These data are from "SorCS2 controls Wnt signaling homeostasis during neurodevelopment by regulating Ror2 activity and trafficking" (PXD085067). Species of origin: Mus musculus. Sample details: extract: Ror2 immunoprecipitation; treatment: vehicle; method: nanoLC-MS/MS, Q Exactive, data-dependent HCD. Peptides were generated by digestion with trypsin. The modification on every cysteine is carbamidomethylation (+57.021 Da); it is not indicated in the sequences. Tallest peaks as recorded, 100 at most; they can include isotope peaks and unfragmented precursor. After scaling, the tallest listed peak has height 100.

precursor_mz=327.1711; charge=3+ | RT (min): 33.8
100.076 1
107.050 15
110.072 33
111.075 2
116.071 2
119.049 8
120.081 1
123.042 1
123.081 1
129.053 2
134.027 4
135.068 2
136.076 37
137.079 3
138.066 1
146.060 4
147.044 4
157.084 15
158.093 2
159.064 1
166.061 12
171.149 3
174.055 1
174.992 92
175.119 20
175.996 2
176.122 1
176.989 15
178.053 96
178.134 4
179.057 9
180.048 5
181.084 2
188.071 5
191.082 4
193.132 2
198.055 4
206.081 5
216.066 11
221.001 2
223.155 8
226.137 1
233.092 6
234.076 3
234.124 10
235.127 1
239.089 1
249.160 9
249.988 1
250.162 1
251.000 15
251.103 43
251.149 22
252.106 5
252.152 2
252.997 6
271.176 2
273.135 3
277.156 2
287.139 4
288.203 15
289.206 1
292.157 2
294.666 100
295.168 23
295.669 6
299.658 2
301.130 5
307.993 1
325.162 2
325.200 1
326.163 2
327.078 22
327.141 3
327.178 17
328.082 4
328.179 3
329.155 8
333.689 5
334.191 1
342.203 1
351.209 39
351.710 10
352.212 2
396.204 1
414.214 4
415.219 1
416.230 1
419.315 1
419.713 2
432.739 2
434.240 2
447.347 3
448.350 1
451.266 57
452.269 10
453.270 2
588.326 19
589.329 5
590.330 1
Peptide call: DYLHYIR
Match probability: 99%
PTMs: none
Chemical formula: C46H66N12O12
Theoretical neutral mass: 978.4923 Da
Precursor error: -0.9 ppm
Observed mass: 978.491 Da
Ions assigned:
mz,ion
110.072,immonium H
111.075,immonium H iso1
136.076,immonium Y
137.079,immonium Y iso1
158.093,y1-NH3+
175.119,y1+
176.122,y1+ iso1
223.155,int. LH-CO
226.137,y3++
249.160,int. YL-CO
250.162,int. YL-CO iso1
251.103,a2+
251.149,int. LH
252.106,a2+ iso1
252.152,int. LH iso1
271.176,y2-NH3+
273.135,int. HY-CO
277.156,int. YL
288.203,y2+
289.206,y2+ iso1
294.666,y4++
295.168,y4++ iso1
295.669,y4++ iso2
301.130,int. HY
351.209,y5++
351.710,y5++ iso1
352.212,y5++ iso2
414.214,int. YLH
415.219,int. YLH iso1
432.739,y6++
434.240,y3-NH3+
451.266,y3+
452.269,y3+ iso1
453.270,y3+ iso2
588.326,y4+
589.329,y4+ iso1
590.330,y4+ iso2